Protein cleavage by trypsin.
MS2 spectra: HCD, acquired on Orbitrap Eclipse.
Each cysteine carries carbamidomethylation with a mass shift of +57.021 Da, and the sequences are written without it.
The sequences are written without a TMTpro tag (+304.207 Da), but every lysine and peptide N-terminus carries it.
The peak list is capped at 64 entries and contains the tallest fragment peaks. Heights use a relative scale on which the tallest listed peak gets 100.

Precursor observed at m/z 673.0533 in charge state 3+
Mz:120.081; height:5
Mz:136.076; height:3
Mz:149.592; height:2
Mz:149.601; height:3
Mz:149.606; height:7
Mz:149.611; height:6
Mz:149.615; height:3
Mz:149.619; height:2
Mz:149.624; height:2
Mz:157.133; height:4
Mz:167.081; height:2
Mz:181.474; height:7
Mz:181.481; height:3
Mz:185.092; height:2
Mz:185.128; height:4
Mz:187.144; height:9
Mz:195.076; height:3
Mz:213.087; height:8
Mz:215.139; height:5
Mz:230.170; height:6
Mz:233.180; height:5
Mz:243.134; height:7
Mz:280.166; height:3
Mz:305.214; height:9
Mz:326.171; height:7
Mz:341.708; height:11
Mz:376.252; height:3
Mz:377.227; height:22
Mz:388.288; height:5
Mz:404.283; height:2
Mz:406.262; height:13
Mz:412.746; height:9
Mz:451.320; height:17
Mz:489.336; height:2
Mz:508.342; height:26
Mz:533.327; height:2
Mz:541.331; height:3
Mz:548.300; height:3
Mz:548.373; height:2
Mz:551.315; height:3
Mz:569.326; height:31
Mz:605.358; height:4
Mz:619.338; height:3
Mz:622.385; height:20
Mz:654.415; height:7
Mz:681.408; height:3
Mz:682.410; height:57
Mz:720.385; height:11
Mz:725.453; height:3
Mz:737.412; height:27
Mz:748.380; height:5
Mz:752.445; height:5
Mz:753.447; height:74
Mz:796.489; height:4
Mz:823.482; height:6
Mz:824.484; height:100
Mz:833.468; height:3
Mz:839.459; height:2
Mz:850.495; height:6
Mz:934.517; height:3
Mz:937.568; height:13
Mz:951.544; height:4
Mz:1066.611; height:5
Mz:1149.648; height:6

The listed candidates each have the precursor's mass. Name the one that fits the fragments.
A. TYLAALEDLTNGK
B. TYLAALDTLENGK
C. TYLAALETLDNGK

Answer: C

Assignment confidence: 99%
Matched peaks: Imm-Y (136.076), LA-CO internal (157.133), LA internal (185.128), TL-CO internal (187.144), TL internal (215.139), LE internal (243.134), tag ion (305.214), b1 (406.262), y1 (451.320), y2 (508.342), a2 (541.331), b2-H2O (551.315), b2 (569.326), y3-NH3 (605.358), y3 (622.385), a3 (654.415), b3 (682.410), y4-NH3 (720.385), a4 (725.453), y4 (737.412), b4 (753.447), a5 (796.489), b5 (824.484), y5-NH3 (833.468), y5 (850.495), y6-NH3 (934.517), b6 (937.568), y6 (951.544), b7 (1066.611), b8-H2O (1149.648)